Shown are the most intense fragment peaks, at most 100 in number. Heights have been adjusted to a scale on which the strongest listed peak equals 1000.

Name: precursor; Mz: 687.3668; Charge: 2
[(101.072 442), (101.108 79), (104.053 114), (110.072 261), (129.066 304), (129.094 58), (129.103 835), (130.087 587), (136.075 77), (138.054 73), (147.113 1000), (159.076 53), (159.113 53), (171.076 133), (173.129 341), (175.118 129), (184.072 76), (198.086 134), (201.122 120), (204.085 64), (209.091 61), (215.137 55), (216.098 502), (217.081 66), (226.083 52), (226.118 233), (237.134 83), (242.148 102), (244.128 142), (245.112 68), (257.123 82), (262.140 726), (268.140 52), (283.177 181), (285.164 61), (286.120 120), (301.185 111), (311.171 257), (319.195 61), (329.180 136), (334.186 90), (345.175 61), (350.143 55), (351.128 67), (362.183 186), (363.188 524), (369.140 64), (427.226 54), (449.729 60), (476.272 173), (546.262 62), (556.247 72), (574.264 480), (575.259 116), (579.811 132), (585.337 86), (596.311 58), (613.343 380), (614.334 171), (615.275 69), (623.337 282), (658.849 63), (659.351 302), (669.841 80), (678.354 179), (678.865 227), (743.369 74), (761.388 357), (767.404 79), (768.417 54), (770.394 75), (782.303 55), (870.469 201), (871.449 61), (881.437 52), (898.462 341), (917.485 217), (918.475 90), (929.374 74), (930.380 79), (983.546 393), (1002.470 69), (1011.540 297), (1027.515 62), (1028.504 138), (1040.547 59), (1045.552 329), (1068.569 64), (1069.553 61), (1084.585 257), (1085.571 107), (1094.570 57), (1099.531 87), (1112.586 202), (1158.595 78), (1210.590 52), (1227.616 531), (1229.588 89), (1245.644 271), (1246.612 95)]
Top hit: GASIQRPGMLTDK - 99%
Mods: none; Elemental formula: C57H100N18O19S; Share of listed intensity explained: 68%; Order not fixed by the main ion series: P7-G8
Fragment ions: 147.113 y1, 262.140 y2, 363.188 y3, 476.272 y4, 761.388 y7, 917.485 y8, 1045.552 y9, 579.811 y10++, 1245.644 y11, 623.337 y11++, 658.849 y12++, 129.066 b2, 216.098 b3, 329.180 b4, 613.343 b6, 767.404 b8, 898.462 b9, 449.729 b9++, 1011.540 b10, 1112.586 b11, 1227.616 b12, 129.103 y1-H2O, 130.087 y1-NH3, 244.128 y2-H2O, 245.112 y2-NH3, 345.175 y3-H2O, 743.369 y7-H2O, 1028.504 y9-NH3, 614.334 y11-H2O++, 198.086 b3-H2O, 311.171 b4-H2O, 596.311 b6-NH3, 881.437 b9-NH3, 1094.570 b11-H2O, 1210.590 b12-NH3, 101.072 a2, 301.185 a4, 983.546 a10, 678.354 p-H2O++, 159.076 internal AS, 173.129 internal SI-CO, 201.122 internal SI, 215.137 internal LT, 217.081 internal TD, 242.148 internal IQ, 285.164 internal QR, 286.120 internal PGM, 101.108 imm. K, 104.053 imm. M

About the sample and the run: The runs appear to be proteomic (1 µg total) injections of what may be sand samples, possibly extracted with acetic acid. They fall into two groups (e1 and e2) with three runs each. The enzyme used for digestion was trypsin. Fragmentation = HCD.